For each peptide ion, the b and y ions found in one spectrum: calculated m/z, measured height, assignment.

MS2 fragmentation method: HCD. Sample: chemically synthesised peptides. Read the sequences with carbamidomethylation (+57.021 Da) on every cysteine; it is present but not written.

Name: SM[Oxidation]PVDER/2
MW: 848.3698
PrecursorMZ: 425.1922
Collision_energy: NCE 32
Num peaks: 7
175.119 16 y1
235.075 16 b2
304.162 56 y2
308.158 12 y5++
419.188 8 y3
518.257 5 y4
615.310 100 y5

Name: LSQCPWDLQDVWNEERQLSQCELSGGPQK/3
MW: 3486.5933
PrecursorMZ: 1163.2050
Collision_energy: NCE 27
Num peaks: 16
201.123 12 b2
329.182 27 b3
486.267 19 y5
489.213 80 b4
573.299 23 y6
772.345 15 b6
858.920 12 y15++
980.463 22 y17++
1000.456 20 b8
1073.503 37 y18++
1123.037 21 y19++
1180.550 31 y20++
1244.580 27 y21++
1301.122 48 y22++
1358.635 21 y23++
1500.201 100 y25++

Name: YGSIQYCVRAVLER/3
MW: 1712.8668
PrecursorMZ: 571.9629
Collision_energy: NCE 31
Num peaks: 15
175.119 19 y1
221.092 17 b2
308.124 13 b3
417.246 2 y3
421.764 2 y7++
501.779 9 y8++
549.267 1 b5
583.311 41 y9++
587.351 1 y5
647.340 93 y10++
649.322 1 b11++
703.882 32 y11++
712.330 5 b6
747.398 63 y12++
775.909 100 y13++

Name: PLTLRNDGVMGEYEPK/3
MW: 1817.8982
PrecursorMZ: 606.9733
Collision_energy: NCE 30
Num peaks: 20
147.113 30 y1
211.144 26 b2
244.166 65 y2
405.727 7 b7++
427.192 8 y7++
434.238 13 b8++
483.772 10 b9++
536.271 12 y4
642.324 12 b12++
697.822 11 y12++
722.336 44 y6
754.364 17 y13++
804.888 100 y14++
810.447 9 b7
836.904 7 b15++
853.376 24 y7
861.430 58 y15++
867.468 24 b8
952.444 8 y8
966.537 24 b9

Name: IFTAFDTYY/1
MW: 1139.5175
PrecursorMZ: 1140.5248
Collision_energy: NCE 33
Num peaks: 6
261.160 100 b2
345.145 43 y2
362.207 84 b3
433.245 46 b4
695.340 14 b6
796.388 11 b7

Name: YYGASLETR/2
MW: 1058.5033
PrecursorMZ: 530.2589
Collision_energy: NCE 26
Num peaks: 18
175.119 1 y1
276.167 4 y2
303.166 1 y5++
327.134 16 b2
338.685 1 y6++
367.196 1 y7++
384.155 9 b3
405.209 3 y3
448.727 4 y8++
455.193 2 b4
518.293 4 y4
542.225 1 b5
605.325 15 y5
655.309 1 b6
676.362 7 y6
733.384 100 y7
784.351 1 b7
896.447 14 y8

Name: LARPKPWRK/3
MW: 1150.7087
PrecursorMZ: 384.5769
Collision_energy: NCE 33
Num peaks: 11
147.113 9 y1
293.677 33 y4++
303.214 6 y2
341.230 16 b3
406.250 5 y6++
484.301 7 y7++
489.293 27 y3
519.820 100 y8++
566.377 24 b5
586.346 50 y4
811.494 12 y6

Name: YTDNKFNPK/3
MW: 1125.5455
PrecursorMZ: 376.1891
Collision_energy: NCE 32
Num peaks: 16
122.586 1 y2++
147.113 20 y1
244.166 100 y2
265.118 4 b2
317.190 5 y5++
358.208 26 y3
374.211 31 y6++
380.145 2 b3
431.725 18 y7++
442.201 4 b7++
482.248 18 y8++
494.188 1 b4
505.277 45 y4
633.372 17 y5
747.415 12 y6
862.442 4 y7

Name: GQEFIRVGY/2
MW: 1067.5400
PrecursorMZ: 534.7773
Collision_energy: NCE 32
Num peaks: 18
182.081 15 y1
186.087 56 b2
239.103 12 y2
304.182 1 y5++
315.130 16 b3
338.171 3 y3
366.195 1 b6++
377.716 2 y6++
415.730 1 b7++
462.198 2 b4
494.272 43 y4
575.282 1 b5
607.356 47 y5
731.383 8 b6
754.425 69 y6
830.452 3 b7
883.467 100 y7
887.473 4 b8

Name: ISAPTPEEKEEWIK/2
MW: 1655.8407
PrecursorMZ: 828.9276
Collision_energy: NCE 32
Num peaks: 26
147.113 20 y1
201.123 10 b2
260.197 13 y2
272.160 3 b3
369.213 2 b4
446.276 8 y3
470.261 3 b5
545.774 2 y8++
575.319 9 y4
594.301 100 y9++
606.293 1 b11++
644.825 17 y10++
693.351 41 y11++
704.361 7 y5
728.870 27 y12++
772.386 14 y13++
832.456 11 y6
961.499 14 y7
1090.542 7 y8
1187.594 74 y9
1211.579 6 b11
1288.642 10 y10
1385.695 24 y11
1397.658 5 b12
1456.732 4 y12
1543.764 3 y13

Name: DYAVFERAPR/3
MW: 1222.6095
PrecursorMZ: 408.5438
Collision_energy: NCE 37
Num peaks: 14
175.119 21 y1
250.159 25 y4++
272.172 12 y2
279.098 13 b2
314.680 4 y5++
343.209 17 y3
350.135 2 b3
388.214 28 y6++
437.748 48 y7++
473.267 100 y8++
499.310 2 y4
554.799 3 y9++
628.353 2 y5
775.421 5 y6

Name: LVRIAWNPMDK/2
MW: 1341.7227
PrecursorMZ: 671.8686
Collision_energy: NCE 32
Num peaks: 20
147.113 23 y1
213.160 3 b2
262.140 34 y2
369.261 7 b3
370.234 2 b6++
393.180 4 y3
427.256 19 b7++
475.782 7 b8++
482.345 3 b4
490.233 45 y4
553.382 9 b5
598.816 2 b10++
604.276 6 y5
739.461 17 b6
790.355 4 y6
853.504 100 b7
861.392 4 y7
974.476 4 y8
1081.598 21 b9
1196.625 24 b10